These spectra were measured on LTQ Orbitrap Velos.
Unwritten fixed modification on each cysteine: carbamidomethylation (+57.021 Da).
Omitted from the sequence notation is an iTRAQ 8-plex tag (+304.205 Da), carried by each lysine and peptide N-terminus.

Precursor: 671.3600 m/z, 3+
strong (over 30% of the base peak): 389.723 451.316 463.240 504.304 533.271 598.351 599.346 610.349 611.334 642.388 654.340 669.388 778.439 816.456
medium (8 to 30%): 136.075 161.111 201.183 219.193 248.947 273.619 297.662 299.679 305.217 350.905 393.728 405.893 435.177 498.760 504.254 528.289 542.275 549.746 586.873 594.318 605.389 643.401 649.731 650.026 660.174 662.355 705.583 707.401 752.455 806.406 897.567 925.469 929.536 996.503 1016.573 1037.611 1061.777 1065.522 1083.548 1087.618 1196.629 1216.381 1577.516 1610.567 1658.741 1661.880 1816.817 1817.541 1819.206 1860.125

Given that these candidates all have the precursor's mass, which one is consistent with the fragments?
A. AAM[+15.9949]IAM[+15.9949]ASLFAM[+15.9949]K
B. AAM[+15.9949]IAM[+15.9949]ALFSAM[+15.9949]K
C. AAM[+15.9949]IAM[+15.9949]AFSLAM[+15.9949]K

A, that is, AAM[+15.9949]IAM[+15.9949]ASLFAM[+15.9949]K. Matched b and y ion counts: 15 for A, 11 for B and 11 for C.

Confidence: firm
Peak assignments: 451.32 -> y1; 598.35 -> y2; 299.68 -> y2^2+; 669.39 -> y3; 816.46 -> y4; 929.54 -> y5; 1016.57 -> y6; 1087.62 -> y7; 594.32 -> b3; 707.40 -> b4; 778.44 -> b5; 925.47 -> b6; 996.50 -> b7; 1083.55 -> b8; 1196.63 -> b9; 605.39 -> y3-CH4SO; 752.46 -> y4-CH4SO; 643.40 -> b4-CH4SO; 1065.52 -> b8-H2O; 650.03 -> precursor-CH4SO^3+